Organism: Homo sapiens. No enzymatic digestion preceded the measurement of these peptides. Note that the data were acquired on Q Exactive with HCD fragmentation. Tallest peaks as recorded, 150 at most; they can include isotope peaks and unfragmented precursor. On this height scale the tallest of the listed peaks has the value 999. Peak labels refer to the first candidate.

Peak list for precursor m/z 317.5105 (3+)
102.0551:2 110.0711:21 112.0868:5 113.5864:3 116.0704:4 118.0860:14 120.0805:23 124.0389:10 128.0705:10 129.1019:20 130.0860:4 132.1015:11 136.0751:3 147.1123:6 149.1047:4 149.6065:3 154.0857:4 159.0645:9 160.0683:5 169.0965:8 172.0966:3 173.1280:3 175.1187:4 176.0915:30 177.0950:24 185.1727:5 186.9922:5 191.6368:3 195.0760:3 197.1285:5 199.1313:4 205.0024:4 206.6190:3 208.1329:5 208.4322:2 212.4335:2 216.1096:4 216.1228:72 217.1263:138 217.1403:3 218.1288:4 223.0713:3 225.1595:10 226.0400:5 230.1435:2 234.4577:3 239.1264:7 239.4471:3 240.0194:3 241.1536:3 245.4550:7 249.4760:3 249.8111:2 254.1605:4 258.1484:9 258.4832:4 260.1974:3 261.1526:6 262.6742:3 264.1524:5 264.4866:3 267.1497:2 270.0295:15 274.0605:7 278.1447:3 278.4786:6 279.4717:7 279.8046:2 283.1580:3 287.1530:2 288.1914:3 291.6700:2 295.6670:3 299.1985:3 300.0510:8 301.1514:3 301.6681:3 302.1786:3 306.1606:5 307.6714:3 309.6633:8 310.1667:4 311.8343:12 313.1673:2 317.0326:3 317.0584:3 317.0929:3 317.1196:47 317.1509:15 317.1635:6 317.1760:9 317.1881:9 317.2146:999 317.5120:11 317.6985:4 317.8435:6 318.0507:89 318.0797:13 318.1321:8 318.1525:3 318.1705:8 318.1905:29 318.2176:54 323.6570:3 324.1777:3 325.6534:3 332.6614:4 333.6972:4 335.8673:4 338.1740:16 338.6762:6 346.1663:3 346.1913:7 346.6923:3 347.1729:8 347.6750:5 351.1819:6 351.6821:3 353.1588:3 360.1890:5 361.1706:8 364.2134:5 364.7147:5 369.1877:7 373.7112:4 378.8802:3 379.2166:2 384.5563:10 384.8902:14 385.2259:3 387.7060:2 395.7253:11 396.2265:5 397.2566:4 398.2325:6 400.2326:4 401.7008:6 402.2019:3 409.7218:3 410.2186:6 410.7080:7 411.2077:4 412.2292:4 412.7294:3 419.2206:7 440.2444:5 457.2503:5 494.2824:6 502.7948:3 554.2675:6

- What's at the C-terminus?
  Leucine or isoleucine, i.e. L/I.

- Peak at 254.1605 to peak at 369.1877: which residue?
  It works out to 115.0272, which fits aspartate (D) (residue mass 115.0269).

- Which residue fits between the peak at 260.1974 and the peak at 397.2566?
  It works out to 137.0592, which fits histidine (H) (residue mass 137.0589).

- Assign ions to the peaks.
  132.1015  y1
260.1974  y2
397.2566  y3
199.1313  y3^2+
291.6700  y5^2+
254.1605  b2
369.1877  b3
554.2675  b5
346.1663  b6^2+
410.2186  b7^2+
283.1580  y5-NH3^2+
351.1819  b3-H2O
176.0915  b3-H2O^2+
401.7008  b7-NH3^2+
311.8343  parent-NH3^3+
317.5120  parent^3+
110.0711  immonium H
112.0868  immonium R-NH3
317.8435  parent^3+ isotope
402.2019  b7-NH3^2+ isotope

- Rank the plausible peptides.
  PRDANHKL [0.90]

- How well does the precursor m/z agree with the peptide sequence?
  The calculated value is m/z 317.5104, and the resulting error is +0.3 ppm.